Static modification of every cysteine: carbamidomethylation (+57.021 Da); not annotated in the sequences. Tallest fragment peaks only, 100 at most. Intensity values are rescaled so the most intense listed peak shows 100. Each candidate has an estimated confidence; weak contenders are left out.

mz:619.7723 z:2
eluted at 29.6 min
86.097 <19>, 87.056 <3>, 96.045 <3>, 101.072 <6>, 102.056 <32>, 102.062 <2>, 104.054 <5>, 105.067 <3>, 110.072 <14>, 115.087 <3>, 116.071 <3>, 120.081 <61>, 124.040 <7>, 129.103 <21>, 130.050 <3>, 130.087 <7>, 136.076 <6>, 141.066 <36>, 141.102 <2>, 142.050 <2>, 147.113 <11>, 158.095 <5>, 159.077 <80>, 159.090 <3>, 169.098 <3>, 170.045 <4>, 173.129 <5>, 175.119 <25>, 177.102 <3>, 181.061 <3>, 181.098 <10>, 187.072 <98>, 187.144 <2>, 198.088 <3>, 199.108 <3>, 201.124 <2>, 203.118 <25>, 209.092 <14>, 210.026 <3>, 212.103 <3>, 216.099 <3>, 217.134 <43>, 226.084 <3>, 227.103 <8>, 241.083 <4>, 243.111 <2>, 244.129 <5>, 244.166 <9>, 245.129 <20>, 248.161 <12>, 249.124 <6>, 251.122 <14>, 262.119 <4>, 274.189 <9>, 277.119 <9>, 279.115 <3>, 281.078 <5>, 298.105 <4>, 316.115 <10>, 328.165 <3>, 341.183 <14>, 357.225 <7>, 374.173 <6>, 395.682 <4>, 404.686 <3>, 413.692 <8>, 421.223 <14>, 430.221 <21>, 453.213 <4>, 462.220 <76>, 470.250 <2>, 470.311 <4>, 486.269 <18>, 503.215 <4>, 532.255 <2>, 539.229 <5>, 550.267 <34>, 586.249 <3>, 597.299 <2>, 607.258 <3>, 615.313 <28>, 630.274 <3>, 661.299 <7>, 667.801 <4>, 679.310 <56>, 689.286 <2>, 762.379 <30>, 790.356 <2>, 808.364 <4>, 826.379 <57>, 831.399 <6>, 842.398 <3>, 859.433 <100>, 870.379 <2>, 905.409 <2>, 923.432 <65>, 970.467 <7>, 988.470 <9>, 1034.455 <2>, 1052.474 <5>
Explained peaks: 102.06 imm. E; 104.05 imm. M; 120.08 imm. F; 158.10 y1-NH3; 159.08 a2; 175.12 y1; 187.07 b2; 199.11 internal-EP-CO; 209.09 internal-EP-H2O; 217.13 internal-PF-CO; 227.10 internal-EP; 245.13 internal-PF; 249.12 internal-FE-CO; 274.19 y2; 277.12 internal-FE; 298.11 b3-H2O; 316.12 b3; 357.23 y3-CH4SO; 374.17 internal-EPF; 404.69 y6-H2O^2+; 413.69 y6^2+; 421.22 y3; 430.22 y7-CH4SO^2+; 453.21 y7-H2O^2+; 462.22 y7^2+; 486.27 y4-CH4SO; 503.22 internal-EEPF; 532.26 y4-H2O; 550.27 y4; 615.31 y5-CH4SO; 661.30 y5-H2O; 679.31 y5; 689.29 b6; 762.38 y6-CH4SO; 808.36 y6-H2O; 826.38 y6; 859.43 y7-CH4SO; 923.43 y7; 988.47 y8-CH4SO; 1034.46 y8-H2O; 1052.47 y8
Best candidate: GEEPFEEM(+15.99)VR
ID confidence: near certain
Other contenders: none close
Elemental formula: C52H79N13O20S
Error: +1.2 ppm
Bonds covered: 8 of 9
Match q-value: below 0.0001
Protein match: Uncharacterized protein (FUG_LOCUS35225, A0A2H3FTS4)
Position in protein: 160-169
Observed mass: 1237.530 Da

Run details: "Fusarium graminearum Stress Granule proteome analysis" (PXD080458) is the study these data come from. The analysed material came from Fusarium graminearum. Recorded for this sample: extract: stress granule-enriched fraction. enzyme=trypsin. Run on Q Exactive.